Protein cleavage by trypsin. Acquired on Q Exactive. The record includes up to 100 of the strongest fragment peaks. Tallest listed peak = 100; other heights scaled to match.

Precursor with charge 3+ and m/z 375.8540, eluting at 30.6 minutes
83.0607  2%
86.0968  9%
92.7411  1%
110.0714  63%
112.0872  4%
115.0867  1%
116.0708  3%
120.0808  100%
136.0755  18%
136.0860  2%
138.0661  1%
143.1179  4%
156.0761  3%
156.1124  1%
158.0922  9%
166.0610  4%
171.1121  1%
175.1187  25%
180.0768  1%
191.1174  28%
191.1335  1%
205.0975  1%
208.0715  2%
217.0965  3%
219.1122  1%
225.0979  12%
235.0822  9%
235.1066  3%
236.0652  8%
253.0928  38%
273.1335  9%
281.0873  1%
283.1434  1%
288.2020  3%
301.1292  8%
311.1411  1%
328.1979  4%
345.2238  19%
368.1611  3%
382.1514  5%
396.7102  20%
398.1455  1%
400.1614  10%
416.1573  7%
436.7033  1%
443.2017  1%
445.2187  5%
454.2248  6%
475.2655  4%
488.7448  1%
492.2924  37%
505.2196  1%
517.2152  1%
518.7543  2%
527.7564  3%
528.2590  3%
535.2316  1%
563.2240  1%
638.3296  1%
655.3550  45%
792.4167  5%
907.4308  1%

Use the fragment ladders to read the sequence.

From precursor m/z 375.8540 and charge 3+, the neutral mass comes to 1124.540 Da.

y series, C-terminal residue first, counted from water plus a proton (19.018):
y1 175.1187: +156.1009 = R
y2 288.2020: +113.0833 = L/I
y3 345.2238: +57.0218 = G
y4 492.2924: +147.0686 = F
y5 655.3550: +163.0626 = Y
y6 792.4167: +137.0617 = H
Intact peptide (MH+) less the final y ion: 333.13 = a gap that could be F + W, or M(+15.99) + W

So far the sequence reads [333.13]HYFGLR, with masses in place of the unread parts. Leu and Ile weigh the same, so both are written L.

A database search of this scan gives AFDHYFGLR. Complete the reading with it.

333.13 = AFD (calculated 333.132)
Whole peptide: calculated 1124.540 Da, measured 1124.540.

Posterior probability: 99%
Fragment assignments: 86.0968 immonium L/I, 110.0714 immonium H, 112.0872 immonium R-NH3, 120.0808 immonium F, 136.0755 immonium Y, 143.1179 int GL-CO, 158.0922 y1-NH3, 171.1121 int GL, 175.1187 y1, 191.1174 a2, 205.0975 int FG, 219.1122 b2, 225.0979 int DH-CO, 253.0928 int DH, 273.1335 int HY-CO, 283.1434 int YF-CO, 288.2020 y2, 301.1292 int HY, 311.1411 int YF, 328.1979 y3-NH3, 345.2238 y3, 368.1611 int YFG, 396.7102 y6++, 400.1614 int FDH, 416.1573 int DHY, 445.2187 y7-H2O++, 454.2248 y7++, 475.2655 y4-NH3, 492.2924 y4, 505.2196 int HYFG, 518.7543 y8-H2O++, 527.7564 y8++, 528.2590 y8++ isotope, 563.2240 int FDHY, 638.3296 y5-NH3, 655.3550 y5, 792.4167 y6